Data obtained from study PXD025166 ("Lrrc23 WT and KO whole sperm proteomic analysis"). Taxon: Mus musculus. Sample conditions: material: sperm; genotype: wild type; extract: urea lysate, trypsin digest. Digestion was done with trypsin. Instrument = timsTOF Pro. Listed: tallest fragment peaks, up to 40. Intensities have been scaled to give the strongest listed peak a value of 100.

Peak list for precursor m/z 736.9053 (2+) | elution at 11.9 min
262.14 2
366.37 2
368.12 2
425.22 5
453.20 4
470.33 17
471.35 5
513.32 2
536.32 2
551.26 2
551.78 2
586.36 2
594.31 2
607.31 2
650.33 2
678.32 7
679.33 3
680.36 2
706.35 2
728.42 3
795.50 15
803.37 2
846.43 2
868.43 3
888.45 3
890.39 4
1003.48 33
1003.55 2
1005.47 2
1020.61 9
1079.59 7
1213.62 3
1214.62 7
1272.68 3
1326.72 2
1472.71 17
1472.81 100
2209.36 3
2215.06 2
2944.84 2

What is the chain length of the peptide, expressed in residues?
It has 13 residues.

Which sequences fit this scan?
{"ISDHPQPIDPLLK": "99%"}

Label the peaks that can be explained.
453.20 (b4), 470.33 (y4), 607.31 (b11^2), 678.32 (b6), 680.36 (y12^2), 795.50 (y7), 888.45 (b8), 1003.48 (b9), 1020.61 (y9), 1213.62 (b11), 1272.68 (y11), 1326.72 (b12), 1472.81 (p)

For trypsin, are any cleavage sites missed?
Missed sites: 0.

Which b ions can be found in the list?
b4, b6, b8, b9, b11 and b12.